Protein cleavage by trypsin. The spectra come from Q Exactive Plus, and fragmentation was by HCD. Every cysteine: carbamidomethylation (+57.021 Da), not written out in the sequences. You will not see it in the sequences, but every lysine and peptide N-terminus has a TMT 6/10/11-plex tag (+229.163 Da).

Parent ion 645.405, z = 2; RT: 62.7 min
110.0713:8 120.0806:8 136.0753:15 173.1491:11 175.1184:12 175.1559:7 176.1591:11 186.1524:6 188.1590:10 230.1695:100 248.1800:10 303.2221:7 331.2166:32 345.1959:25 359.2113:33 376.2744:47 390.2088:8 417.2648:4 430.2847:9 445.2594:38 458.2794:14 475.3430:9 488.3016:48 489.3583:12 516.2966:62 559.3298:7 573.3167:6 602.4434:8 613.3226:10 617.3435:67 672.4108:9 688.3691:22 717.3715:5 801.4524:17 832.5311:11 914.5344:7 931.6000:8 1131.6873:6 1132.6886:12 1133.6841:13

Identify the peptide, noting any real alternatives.
EVTELIK
Certainty: firm, 99%

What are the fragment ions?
[(376.27, "y1"), (489.36, "y2"), (602.44, "y3"), (832.53, "y5"), (931.60, "y6"), (359.21, "b1"), (458.28, "b2"), (559.33, "b3"), (688.37, "b4"), (801.45, "b5"), (914.53, "b6"), (331.22, "a1"), (430.28, "a2"), (230.17, "intact tag")]

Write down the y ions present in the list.
y1, y2, y3, y5 and y6.